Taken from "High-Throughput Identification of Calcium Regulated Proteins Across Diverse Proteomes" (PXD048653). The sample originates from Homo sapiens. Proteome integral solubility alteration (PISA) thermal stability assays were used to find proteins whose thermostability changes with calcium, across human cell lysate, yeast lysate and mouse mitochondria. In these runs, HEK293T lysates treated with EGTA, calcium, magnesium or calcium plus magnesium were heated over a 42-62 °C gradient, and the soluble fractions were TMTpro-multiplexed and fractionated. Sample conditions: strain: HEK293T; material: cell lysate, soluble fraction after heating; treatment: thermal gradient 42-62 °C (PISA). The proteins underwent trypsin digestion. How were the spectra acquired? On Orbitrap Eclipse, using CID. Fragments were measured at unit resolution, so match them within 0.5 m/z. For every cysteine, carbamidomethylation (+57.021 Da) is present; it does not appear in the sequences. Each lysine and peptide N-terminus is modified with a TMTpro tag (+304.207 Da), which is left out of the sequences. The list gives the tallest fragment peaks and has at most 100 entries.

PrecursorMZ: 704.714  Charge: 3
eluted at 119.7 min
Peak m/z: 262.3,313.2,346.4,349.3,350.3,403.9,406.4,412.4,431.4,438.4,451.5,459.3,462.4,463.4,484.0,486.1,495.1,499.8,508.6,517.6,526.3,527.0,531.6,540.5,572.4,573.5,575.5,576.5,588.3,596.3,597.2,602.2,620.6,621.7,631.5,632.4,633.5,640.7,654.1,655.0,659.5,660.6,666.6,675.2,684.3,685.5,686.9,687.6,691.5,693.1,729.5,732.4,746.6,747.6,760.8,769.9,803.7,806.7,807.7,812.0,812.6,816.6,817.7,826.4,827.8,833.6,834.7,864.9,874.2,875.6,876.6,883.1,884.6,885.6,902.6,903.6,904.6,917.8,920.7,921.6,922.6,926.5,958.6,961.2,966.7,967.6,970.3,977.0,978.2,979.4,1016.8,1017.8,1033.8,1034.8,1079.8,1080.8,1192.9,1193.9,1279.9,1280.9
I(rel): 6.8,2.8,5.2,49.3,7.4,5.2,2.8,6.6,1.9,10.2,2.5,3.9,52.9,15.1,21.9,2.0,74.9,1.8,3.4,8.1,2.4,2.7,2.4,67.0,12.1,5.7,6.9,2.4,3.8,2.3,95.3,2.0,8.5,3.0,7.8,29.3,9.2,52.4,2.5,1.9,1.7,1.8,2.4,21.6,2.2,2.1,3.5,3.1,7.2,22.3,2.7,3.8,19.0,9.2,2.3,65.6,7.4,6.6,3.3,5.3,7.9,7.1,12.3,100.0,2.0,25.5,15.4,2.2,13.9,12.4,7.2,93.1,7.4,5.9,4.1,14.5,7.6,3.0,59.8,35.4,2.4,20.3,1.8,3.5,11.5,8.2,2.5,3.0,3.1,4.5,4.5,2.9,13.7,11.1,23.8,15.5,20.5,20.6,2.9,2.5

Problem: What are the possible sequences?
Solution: TTLADCLISSNGIISSR
Chance of being right: 99%

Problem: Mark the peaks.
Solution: 262.3 y2 | 349.3 y3 | 462.4 y4 | 575.5 y5 | 632.4 y6 | 746.6 y7 | 833.6 y8 | 920.7 y9 | 1033.8 y10 | 517.6 y10++ | 654.1 y12++ | 803.7 y15++ | 406.4 b1 | 620.6 b3 | 691.5 b4 | 806.7 b5 | 966.7 b6 | 484.0 b6++ | 1079.8 b7 | 540.5 b7++ | 1192.9 b8 | 597.2 b8++ | 1279.9 b9 | 640.7 b9++ | 769.9 b12++ | 826.4 b13++ | 729.5 y7-NH3 | 902.6 y9-H2O | 675.2 b10-H2O++ | 350.3 y3 isotope | 463.4 y4 isotope | 576.5 y5 isotope | 621.7 b3 isotope | 633.5 y6 isotope | 747.6 y7 isotope | 807.7 b5 isotope | 834.7 y8 isotope | 921.6 y9 isotope | 967.6 b6 isotope | 1034.8 y10 isotope | 1080.8 b7 isotope | 1280.9 b9 isotope

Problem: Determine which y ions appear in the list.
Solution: y2, y3, y4, y5, y6, y7, y8, y9, y10, y12 and y15.

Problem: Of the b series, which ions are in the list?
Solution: b1, b3, b4, b5, b6, b7, b8, b9, b12 and b13.

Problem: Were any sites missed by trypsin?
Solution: No missed sites.